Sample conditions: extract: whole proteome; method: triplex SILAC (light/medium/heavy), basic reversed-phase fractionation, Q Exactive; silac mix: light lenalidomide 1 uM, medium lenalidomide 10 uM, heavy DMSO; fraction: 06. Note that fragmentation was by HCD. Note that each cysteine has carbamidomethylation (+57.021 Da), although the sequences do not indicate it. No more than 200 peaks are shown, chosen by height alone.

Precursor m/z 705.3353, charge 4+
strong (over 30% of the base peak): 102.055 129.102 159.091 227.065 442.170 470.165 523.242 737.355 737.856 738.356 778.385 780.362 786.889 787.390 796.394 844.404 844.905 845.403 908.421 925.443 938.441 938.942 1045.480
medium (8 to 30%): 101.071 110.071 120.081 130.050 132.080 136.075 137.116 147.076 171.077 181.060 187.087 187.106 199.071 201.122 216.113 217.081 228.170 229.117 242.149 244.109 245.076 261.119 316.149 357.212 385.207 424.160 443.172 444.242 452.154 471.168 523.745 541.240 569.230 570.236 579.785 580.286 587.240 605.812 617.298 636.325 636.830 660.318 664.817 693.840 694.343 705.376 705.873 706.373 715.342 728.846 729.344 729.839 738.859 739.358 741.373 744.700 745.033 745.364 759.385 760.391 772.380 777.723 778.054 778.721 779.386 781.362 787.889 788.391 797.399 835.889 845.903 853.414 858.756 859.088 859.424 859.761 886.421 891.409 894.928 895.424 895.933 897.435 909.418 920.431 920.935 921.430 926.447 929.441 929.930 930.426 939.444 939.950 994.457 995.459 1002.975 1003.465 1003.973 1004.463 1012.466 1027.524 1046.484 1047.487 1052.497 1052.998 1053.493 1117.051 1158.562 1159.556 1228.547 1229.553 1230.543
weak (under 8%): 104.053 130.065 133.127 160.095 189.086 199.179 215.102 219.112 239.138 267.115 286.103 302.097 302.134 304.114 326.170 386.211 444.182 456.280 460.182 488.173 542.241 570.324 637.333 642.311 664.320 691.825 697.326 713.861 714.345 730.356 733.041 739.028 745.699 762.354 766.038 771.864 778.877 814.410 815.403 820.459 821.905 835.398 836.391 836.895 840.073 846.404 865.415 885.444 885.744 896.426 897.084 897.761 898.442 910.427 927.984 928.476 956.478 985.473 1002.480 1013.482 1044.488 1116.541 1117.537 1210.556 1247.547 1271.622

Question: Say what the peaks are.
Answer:
mz,ion
147.076,y1
261.119,y2
617.298,y5
780.362,y6
908.421,y7
1045.480,y8
523.242,y8 2+
1158.562,y9
579.785,y9 2+
636.325,y10 2+
693.840,y11 2+
737.355,y12 2+
786.889,y13 2+
844.404,y14 2+
894.928,y15 2+
938.441,y16 2+
1052.497,y18 2+
1116.541,y19 2+
744.700,y19 3+
777.723,y20 3+
858.756,y22 3+
245.076,b2
302.097,b3
488.173,b4
587.240,b5
715.342,b6
814.410,b7
853.414,b22 3+
130.050,y1-NH3
762.354,y6-H2O
728.846,y12-NH3 2+
835.398,y14-H2O 2+
835.889,y14-NH3 2+
886.421,y15-NH3 2+
929.441,y16-H2O 2+
929.930,y16-NH3 2+
994.457,y17-NH3 2+
227.065,b2-H2O
470.165,b4-H2O
569.230,b5-H2O
697.326,b6-H2O
796.394,b7-H2O
925.443,b8-H2O
1012.466,b9-H2O
1228.547,b11-H2O
102.055,a1
217.081,a2
460.182,a4
171.077,int ST-H2O
187.106,int VS
189.086,int ST
201.122,int VE-CO
215.102,int DV
216.113,int GW-CO
228.170,int VK
229.117,int VE
244.109,int GW
286.103,int STD-H2O
302.134,int DVS
304.114,int STD
316.149,int VES
357.212,int KVE
444.242,int KVES
456.280,int VKVE
101.071,Imm-Q
110.071,Imm-H
136.075,Imm-Y
159.091,Imm-W
160.095,Imm-W isotope
471.168,b4-H2O isotope
523.745,y8 2+ isotope
570.236,b5-H2O isotope
580.286,y9 2+ isotope
636.830,y10 2+ isotope
637.333,y10 2+ 2nd isotope
694.343,y11 2+ isotope
729.344,y12-NH3 2+ isotope
729.839,y12-NH3 2+ 2nd isotope
737.856,y12 2+ isotope
738.356,y12 2+ 2nd isotope
738.859,y12 2+ 3rd isotope
745.033,y19 3+ isotope
745.364,y19 3+ 2nd isotope
745.699,y19 3+ 3rd isotope
778.054,y20 3+ isotope
778.385,y20 3+ 2nd isotope
778.721,y20 3+ 3rd isotope
781.362,y6 isotope
787.390,y13 2+ isotope
787.889,y13 2+ 2nd isotope
788.391,y13 2+ 3rd isotope
797.399,b7-H2O isotope
836.391,y14-NH3 2+ isotope
836.895,y14-NH3 2+ 2nd isotope
844.905,y14 2+ isotope
845.403,y14 2+ 2nd isotope
845.903,y14 2+ 3rd isotope
859.088,y22 3+ isotope
859.424,y22 3+ 2nd isotope
859.761,y22 3+ 3rd isotope
895.424,y15 2+ isotope
895.933,y15 2+ 2nd isotope
909.418,y7 isotope
910.427,y7 2nd isotope
926.447,b8-H2O isotope
930.426,y16-NH3 2+ isotope
938.942,y16 2+ isotope
939.444,y16 2+ 2nd isotope
939.950,y16 2+ 3rd isotope
1046.484,y8 isotope
1047.487,y8 2nd isotope
1052.998,y18 2+ isotope
1053.493,y18 2+ 2nd isotope
1117.051,y19 2+ isotope
1159.556,y9 isotope
1229.553,b11-H2O isotope

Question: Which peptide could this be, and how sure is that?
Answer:
1. EDGWVKVESTDVSDLLHQYREANQ (0.99)